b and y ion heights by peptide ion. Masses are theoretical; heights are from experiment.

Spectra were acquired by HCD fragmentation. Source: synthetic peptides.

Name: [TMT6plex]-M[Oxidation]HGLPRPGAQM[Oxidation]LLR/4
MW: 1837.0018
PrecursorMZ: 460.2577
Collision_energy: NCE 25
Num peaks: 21
175.119 6 y1
257.636 25 b2 2+
286.147 55 b3 2+
288.203 5 y2
342.689 26 b4 2+
377.206 1 b1
385.554 4 y10 3+
401.287 8 y3
430.903 6 b10 3+
479.915 5 b11 3+
514.265 3 b2
548.323 6 y4
571.286 9 b3
577.827 100 y10 2+
581.821 5 b9 2+
634.369 9 y11 2+
645.851 8 b10 2+
662.880 22 y12 2+
684.370 3 b4
719.368 3 b11 2+
901.492 3 y8

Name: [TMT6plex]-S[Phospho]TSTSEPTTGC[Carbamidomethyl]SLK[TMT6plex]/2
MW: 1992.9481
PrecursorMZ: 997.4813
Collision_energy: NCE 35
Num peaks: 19
376.276 100 y1
397.169 30 b1
489.360 28 y2
498.216 2 b2
546.800 7 y8 2+
576.392 30 y3
585.248 2 b3
686.296 1 b4
736.422 15 y4
793.444 38 y5
894.492 25 y6
902.371 11 b6
995.539 7 y7
1092.592 94 y8
1221.635 9 y9
1308.667 13 y10
1409.714 6 y11
1496.746 6 y12
1597.794 5 y13

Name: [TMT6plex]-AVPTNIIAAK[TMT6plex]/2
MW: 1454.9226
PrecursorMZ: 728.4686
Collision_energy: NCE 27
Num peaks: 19
301.207 27 b1
376.276 13 y1
400.276 100 b2
447.313 14 y2
518.350 16 y3
528.834 6 y8 2+
578.369 7 y9 2+
598.376 3 b4
631.434 15 y4
712.419 5 b5
744.518 3 y5
825.503 9 b6
858.561 3 y6
938.587 8 b7
959.609 3 y7
1009.624 5 b8
1056.661 73 y8
1080.661 5 b9
1155.730 8 y9

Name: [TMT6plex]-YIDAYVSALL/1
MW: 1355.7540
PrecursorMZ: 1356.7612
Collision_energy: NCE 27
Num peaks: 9
393.234 13 b1
506.318 16 b2
621.345 58 b3
692.382 36 b4
855.445 76 b5
954.513 100 b6
1041.545 43 b7
1112.583 58 b8
1225.667 79 b9

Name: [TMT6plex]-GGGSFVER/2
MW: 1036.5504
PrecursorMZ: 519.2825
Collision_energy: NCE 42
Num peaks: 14
175.119 100 y1
287.192 4 b1
304.162 6 y2
344.213 4 b2
401.235 5 b3
403.230 5 y3
488.267 48 b4
550.298 6 y4
635.335 81 b5
637.330 3 y5
694.352 3 y6
734.403 20 b6
751.373 5 y7
863.446 18 b7

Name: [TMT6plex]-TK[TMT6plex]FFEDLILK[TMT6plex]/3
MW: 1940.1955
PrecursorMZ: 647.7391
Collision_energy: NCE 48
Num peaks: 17
331.218 12 b1
344.742 15 b2 2+
376.276 56 y1
418.276 11 b3 2+
489.360 47 y2
491.810 9 b4 2+
556.331 13 b5 2+
602.444 15 y3
613.845 100 b6 2+
670.387 6 b7 2+
688.476 4 b2
715.528 8 y4
830.555 3 y5
835.544 2 b3
959.597 2 y6
1111.655 2 b5
1226.682 10 b6

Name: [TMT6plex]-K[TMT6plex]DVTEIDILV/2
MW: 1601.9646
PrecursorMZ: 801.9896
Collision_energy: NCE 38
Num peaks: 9
231.170 3 y2
516.310 18 b5 2+
572.853 6 b6 2+
630.366 100 b7 2+
686.908 6 b8 2+
702.455 3 b2
743.450 1 b9 2+
1031.614 3 b5
1259.725 6 b7

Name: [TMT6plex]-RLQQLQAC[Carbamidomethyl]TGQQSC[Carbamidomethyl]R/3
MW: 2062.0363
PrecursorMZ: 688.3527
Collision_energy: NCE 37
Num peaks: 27
175.119 100 y1
314.211 20 b3 2+
335.150 6 y2
378.240 44 b4 2+
386.271 6 b1
422.182 18 y3
434.782 21 b5 2+
498.811 96 b6 2+
534.330 33 b7 2+
550.240 17 y4
614.345 25 b8 2+
627.414 10 b3
664.869 15 b9 2+
678.299 7 y5
693.380 9 b10 2+
735.320 48 y6
755.473 16 b4
757.409 49 b11 2+
821.438 15 b12 2+
836.368 54 y7
868.557 12 b5
944.970 13 b14 2+
996.399 43 y8
996.615 16 b6
1067.436 50 y9
1067.652 7 b7
1195.494 27 y10

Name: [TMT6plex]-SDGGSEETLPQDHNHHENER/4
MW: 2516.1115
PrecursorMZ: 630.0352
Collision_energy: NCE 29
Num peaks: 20
175.119 4 y1
411.186 2 y6 2+
471.540 16 y11 3+
536.737 5 y8 2+
546.272 11 b4
547.247 6 y4
594.250 5 y9 2+
633.304 15 b5
684.306 5 y5
706.806 100 y11 2+
762.347 25 b6
763.348 17 y12 2+
813.872 10 y13 2+
821.365 4 y6
878.393 3 y14 2+
891.389 14 b7
935.408 6 y7
992.437 17 b8
1072.467 5 y8
1105.521 4 b9

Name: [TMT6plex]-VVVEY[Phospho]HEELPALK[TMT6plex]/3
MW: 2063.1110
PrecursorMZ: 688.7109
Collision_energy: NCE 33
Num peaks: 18
329.228 7 y4 2+
376.276 16 y1
385.771 2 y5 2+
428.307 3 b2
489.360 10 y2
518.757 15 b6 2+
527.375 3 b3
560.397 6 y3
583.278 36 b7 2+
647.800 100 b8 2+
656.418 11 b4
657.450 90 y4
704.342 51 b9 2+
704.857 35 y9 2+
770.534 12 y5
788.387 3 b11 2+
899.576 5 y6
1028.619 4 y7

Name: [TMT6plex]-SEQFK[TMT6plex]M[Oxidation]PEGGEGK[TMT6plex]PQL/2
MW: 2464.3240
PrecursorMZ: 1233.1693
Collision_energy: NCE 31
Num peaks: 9
357.213 11 y3
721.372 11 b4
771.493 33 y5
1014.578 33 y8
1055.066 100 b13 2+
1078.630 33 b5
1167.622 22 b15 2+
1225.665 44 b6
1240.673 56 y10